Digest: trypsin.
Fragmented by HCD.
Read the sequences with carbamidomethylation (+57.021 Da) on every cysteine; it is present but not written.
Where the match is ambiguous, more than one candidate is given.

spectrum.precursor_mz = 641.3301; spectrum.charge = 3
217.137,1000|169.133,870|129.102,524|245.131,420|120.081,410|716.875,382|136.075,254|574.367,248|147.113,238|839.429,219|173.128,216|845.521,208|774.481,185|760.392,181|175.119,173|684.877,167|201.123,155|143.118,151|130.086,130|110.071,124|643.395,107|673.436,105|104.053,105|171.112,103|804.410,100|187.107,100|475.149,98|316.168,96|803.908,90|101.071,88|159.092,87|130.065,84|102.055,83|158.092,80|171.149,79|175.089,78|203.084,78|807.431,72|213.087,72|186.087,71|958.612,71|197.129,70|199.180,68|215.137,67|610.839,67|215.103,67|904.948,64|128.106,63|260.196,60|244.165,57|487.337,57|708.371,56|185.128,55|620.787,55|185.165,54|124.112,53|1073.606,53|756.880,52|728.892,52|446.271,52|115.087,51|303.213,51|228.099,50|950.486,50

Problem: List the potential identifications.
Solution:
- IMASSPDM[Oxidation]DLATVSALRK (99%)

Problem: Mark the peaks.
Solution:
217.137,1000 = a2|169.133,870 = unknown|129.102,524 = y1-18|245.131,420 = b2|120.081,410 = unknown|716.875,382 = y13(2+)|136.075,254 = unknown|574.367,248 = y5|147.113,238 = y1|839.429,219 = y16(2+)|173.128,216 = int. TV-28|845.521,208 = y8|774.481,185 = y7|760.392,181 = y14(2+)|175.119,173 = unknown|684.877,167 = y13-64(2+)|201.123,155 = int. TV|143.118,151 = unknown|130.086,130 = y1-17|110.071,124 = unknown|643.395,107 = unknown|673.436,105 = y6|104.053,105 = imm. M|171.112,103 = unknown|804.410,100 = y15(2+) 13C|187.107,100 = int. VS|475.149,98 = int. PDM[Oxidation]D|316.168,96 = b3|803.908,90 = y15(2+)|101.071,88 = unknown|159.092,87 = unknown|130.065,84 = unknown|102.055,83 = unknown|158.092,80 = unknown|171.149,79 = unknown|175.089,78 = int. MA-28|203.084,78 = int. MA|807.431,72 = y16-64(2+)|213.087,72 = int. PD|186.087,71 = unknown|958.612,71 = y9|197.129,70 = unknown|199.180,68 = unknown|215.137,67 = unknown|610.839,67 = y11(2+)|215.103,67 = unknown|904.948,64 = y17(2+)|128.106,63 = unknown|260.196,60 = unknown|244.165,57 = unknown|487.337,57 = y4|708.371,56 = unknown|185.128,55 = int. LA|620.787,55 = unknown|185.165,54 = unknown|124.112,53 = unknown|1073.606,53 = unknown|756.880,52 = unknown|728.892,52 = unknown|446.271,52 = unknown|115.087,51 = unknown|303.213,51 = y2|228.099,50 = unknown|950.486,50 = unknown

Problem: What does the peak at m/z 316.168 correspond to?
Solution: The ion b3 gives the peak at m/z 316.168; it corresponds to the first 3 residues (IMA), charge 1+.